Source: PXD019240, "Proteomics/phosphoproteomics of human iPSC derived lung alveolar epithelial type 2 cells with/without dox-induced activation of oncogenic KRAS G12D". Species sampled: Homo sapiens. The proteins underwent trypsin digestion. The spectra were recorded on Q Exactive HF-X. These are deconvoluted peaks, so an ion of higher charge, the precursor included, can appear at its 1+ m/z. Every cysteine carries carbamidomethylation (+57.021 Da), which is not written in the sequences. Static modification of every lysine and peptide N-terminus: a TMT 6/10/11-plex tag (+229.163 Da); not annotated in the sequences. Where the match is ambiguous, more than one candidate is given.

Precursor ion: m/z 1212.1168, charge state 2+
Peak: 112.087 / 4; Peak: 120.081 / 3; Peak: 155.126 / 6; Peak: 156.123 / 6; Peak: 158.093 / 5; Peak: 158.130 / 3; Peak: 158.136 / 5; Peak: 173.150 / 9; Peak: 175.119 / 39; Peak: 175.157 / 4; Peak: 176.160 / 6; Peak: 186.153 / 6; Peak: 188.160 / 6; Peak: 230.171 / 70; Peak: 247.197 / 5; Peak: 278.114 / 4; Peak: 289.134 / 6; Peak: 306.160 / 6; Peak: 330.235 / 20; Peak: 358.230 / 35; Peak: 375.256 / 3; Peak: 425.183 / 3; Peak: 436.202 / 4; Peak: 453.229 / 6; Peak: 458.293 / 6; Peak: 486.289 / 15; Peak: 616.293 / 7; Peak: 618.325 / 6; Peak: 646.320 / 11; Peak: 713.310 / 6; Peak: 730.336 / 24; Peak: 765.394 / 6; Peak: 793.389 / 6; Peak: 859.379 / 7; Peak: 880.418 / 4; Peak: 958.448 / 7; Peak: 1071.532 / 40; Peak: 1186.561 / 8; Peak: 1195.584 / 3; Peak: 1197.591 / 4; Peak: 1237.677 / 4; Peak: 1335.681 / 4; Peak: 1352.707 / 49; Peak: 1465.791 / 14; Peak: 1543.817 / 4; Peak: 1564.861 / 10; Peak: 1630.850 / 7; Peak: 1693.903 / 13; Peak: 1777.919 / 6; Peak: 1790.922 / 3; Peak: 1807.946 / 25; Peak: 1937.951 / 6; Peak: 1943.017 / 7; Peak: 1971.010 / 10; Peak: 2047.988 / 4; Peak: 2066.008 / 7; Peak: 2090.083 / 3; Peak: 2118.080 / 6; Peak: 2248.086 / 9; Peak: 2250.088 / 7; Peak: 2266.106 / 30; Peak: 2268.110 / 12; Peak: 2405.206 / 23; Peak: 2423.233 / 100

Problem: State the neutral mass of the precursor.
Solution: 2422.219 Da, which is the difference m/z − 1.00728 multiplied by 2.

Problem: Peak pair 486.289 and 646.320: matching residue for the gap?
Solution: A residue mass of 160.031, that of cysteine (C) with carbamidomethylation, matches the observed gap of 160.031.

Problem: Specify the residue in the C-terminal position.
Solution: Residue: arginine (R).

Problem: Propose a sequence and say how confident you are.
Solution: QQCFSKDIVENYFMR
Conf.: confident

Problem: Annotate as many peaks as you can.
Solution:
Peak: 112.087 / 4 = imm(R-NH3); Peak: 120.081 / 3 = imm(F); Peak: 155.126 / 6 = unassigned; Peak: 156.123 / 6 = unassigned; Peak: 158.093 / 5 = y1-NH3; Peak: 158.130 / 3 = unassigned; Peak: 158.136 / 5 = unassigned; Peak: 173.150 / 9 = unassigned; Peak: 175.119 / 39 = y1; Peak: 175.157 / 4 = unassigned; Peak: 176.160 / 6 = unassigned; Peak: 186.153 / 6 = unassigned; Peak: 188.160 / 6 = unassigned; Peak: 230.171 / 70 = whole tag; Peak: 247.197 / 5 = unassigned; Peak: 278.114 / 4 = internal NY; Peak: 289.134 / 6 = y2-NH3; Peak: 306.160 / 6 = y2; Peak: 330.235 / 20 = a1; Peak: 358.230 / 35 = b1; Peak: 375.256 / 3 = unassigned; Peak: 425.183 / 3 = internal NYF; Peak: 436.202 / 4 = y3-NH3; Peak: 453.229 / 6 = y3; Peak: 458.293 / 6 = a2; Peak: 486.289 / 15 = b2; Peak: 616.293 / 7 = y4; Peak: 618.325 / 6 = a3; Peak: 646.320 / 11 = b3; Peak: 713.310 / 6 = y5-NH3; Peak: 730.336 / 24 = y5; Peak: 765.394 / 6 = a4; Peak: 793.389 / 6 = b4; Peak: 859.379 / 7 = y6; Peak: 880.418 / 4 = b5; Peak: 958.448 / 7 = y7; Peak: 1071.532 / 40 = y8; Peak: 1186.561 / 8 = y9; Peak: 1195.584 / 3 = unassigned; Peak: 1197.591 / 4 = unassigned; Peak: 1237.677 / 4 = b6; Peak: 1335.681 / 4 = b7-NH3; Peak: 1352.707 / 49 = b7; Peak: 1465.791 / 14 = b8; Peak: 1543.817 / 4 = y10; Peak: 1564.861 / 10 = b9; Peak: 1630.850 / 7 = y11; Peak: 1693.903 / 13 = b10; Peak: 1777.919 / 6 = y12; Peak: 1790.922 / 3 = b11-NH3; Peak: 1807.946 / 25 = b11; Peak: 1937.951 / 6 = y13; Peak: 1943.017 / 7 = a12; Peak: 1971.010 / 10 = b12; Peak: 2047.988 / 4 = y14-H2O; Peak: 2066.008 / 7 = y14; Peak: 2090.083 / 3 = a13; Peak: 2118.080 / 6 = b13; Peak: 2248.086 / 9 = unassigned; Peak: 2250.088 / 7 = unassigned; Peak: 2266.106 / 30 = unassigned; Peak: 2268.110 / 12 = unassigned; Peak: 2405.206 / 23 = unassigned; Peak: 2423.233 / 100 = p

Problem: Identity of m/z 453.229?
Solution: The ion at m/z 453.229 is y3, corresponding to the last 3 residues (FMR), charge 1+.

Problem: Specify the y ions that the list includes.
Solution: y1, y2, y3, y4, y5, y6, y7, y8, y9, y10, y11, y12, y13 and y14.

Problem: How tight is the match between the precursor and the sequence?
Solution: Referenced to the computed m/z of 1212.1162, the error is +0.5 ppm.

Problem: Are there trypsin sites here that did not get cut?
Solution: Yes, 1; the enzyme did not cut after K6.